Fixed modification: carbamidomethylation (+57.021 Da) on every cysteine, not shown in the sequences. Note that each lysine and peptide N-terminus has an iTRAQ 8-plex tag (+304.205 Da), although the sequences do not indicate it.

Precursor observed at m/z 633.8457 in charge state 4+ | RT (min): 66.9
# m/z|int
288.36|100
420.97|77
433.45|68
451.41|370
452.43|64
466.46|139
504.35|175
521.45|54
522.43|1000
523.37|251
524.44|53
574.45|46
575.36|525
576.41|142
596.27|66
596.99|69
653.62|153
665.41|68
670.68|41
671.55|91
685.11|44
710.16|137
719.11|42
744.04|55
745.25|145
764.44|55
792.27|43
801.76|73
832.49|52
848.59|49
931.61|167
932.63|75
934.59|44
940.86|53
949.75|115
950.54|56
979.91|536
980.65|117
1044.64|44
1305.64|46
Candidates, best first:
* QAAPCVLFFDELDSIAK - 0.99
Calculated mass: 2531.3555 Da; Matched intensity: 73%; Backbone bonds with an ion: 10 of 16; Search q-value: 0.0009; Source protein: Transitional endoplasmic reticulum ATPase (Vcp, P46462); Residues: 568-584; Neutral mass: 2531.354 Da
Peaks accounted for:
451.41: y1
522.43: y2
671.55: y9^2
745.25: y10^2
801.76: y11^2
979.91: y14^2
504.35: b2
575.36: b3
288.36: b3^2
832.49: b5
931.61: b6
466.46: b6^2
1044.64: b7
848.59: b12^2
949.75: b14^2
452.43: y1 13C
523.37: y2 13C
576.41: b3 13C

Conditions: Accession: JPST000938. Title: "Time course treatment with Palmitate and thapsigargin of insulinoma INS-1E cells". Organism of origin: Rattus rattus. Sample details: material: INS-1E insulinoma cells; strain: INS-1E. The proteins underwent trypsin digestion. Setup: LTQ Orbitrap Velos, CID. The fragment scans are low resolution (about ±0.5 m/z).